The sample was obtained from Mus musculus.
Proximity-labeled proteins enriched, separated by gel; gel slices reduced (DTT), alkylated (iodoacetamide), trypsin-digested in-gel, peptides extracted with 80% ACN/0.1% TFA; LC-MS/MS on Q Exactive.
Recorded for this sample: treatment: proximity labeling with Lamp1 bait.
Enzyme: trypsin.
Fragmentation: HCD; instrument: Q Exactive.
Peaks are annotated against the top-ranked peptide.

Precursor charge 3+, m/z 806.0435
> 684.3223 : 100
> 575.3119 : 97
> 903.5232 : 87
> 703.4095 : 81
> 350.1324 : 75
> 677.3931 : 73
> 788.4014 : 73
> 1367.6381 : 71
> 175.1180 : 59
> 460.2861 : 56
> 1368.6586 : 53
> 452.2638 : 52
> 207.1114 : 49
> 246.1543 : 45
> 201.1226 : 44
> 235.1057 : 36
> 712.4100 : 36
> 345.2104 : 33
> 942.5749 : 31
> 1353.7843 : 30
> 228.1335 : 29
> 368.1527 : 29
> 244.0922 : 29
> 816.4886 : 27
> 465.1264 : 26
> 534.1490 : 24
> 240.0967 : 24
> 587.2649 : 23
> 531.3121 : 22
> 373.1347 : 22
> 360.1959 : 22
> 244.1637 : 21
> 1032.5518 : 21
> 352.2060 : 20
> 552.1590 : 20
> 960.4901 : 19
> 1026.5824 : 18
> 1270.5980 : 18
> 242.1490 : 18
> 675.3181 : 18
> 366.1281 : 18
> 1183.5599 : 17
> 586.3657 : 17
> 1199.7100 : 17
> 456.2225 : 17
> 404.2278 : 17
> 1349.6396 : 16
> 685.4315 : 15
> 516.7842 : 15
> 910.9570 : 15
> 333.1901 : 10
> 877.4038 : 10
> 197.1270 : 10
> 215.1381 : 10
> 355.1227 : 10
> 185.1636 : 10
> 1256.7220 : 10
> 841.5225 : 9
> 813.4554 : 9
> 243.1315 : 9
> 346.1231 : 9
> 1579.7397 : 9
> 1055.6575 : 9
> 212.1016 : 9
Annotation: 684.32 -> y12++, 575.31 -> y5+, 903.52 -> y8+, 703.41 -> y6+, 350.13 -> b3+, 1367.64 -> y12+, 175.12 -> y1+, 460.29 -> y4+, 452.26 -> y8++, 207.11 -> a2+, 246.15 -> y2+, 201.12 -> int. SL, 235.11 -> b2+, 244.09 -> int. DQ, 816.49 -> y7+, 465.13 -> int. PSC(triox)E, 373.13 -> int. EDQ, 352.21 -> y6++, 552.16 -> int. PSC(triox)ES, 242.15 -> int. QL, 675.32 -> y12-H2O++, 1183.56 -> y10+, 1349.64 -> y12-H2O+, 516.78 -> y9++, 197.13 -> int. LT-H2O, 215.14 -> int. LT, 355.12 -> int. EDQ-H2O, 346.12 -> int. TED
Best match: YADLTEDQLPSC(triox)ESLKDTIAR [fairly high, 90%]
PTMs: trioxidation on C12; Theoretical neutral mass: 2415.1111 Da; Mass error: -1.0 ppm; Share of listed intensity explained: 58%; Cleavages seen: 12 of 20; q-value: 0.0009; Protein: Phosphoglycerate mutase 1 (Pgam1, Q9DBJ1); Measured neutral mass: 2415.109 Da; Order not fixed by the main ion series: Y1-A2, L4-L9, P10-S11, T18-I19